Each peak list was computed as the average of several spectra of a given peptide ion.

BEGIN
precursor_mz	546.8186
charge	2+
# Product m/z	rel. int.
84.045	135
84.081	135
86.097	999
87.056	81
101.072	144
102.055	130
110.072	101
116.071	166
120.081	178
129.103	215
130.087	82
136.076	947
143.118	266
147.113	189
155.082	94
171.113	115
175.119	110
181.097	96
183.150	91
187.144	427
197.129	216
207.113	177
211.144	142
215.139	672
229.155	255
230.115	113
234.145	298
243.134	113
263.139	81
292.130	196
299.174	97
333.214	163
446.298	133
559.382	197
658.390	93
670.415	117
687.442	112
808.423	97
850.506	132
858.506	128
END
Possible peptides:
#1 ELYQLLVSK (prob. 99%)
Modifications: none
Calculated mass: 1091.6227 Da
Explained intensity: 62%
Order taken from the database: E1-L2
Fragment ions:
| m/z | ion |
|---|---|
| 84.05 | E-H2O immonium |
| 84.08 | K-NH3 immonium |
| 86.10 | L/I immonium |
| 101.07 | Q immonium |
| 102.06 | a1 |
| 129.10 | y1-H2O |
| 130.09 | y1-NH3 |
| 136.08 | Y immonium |
| 147.11 | y1 |
| 215.14 | a2 |
| 234.15 | y2 |
| 243.13 | b2 |
| 292.13 | YQ internal |
| 333.21 | y3 |
| 446.30 | y4 |
| 559.38 | y5 |
| 670.42 | y6-NH3 |
| 687.44 | y6 |
| 850.51 | y7 |

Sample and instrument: Sample: Escherichia coli. Ion dissociation was performed by HCD.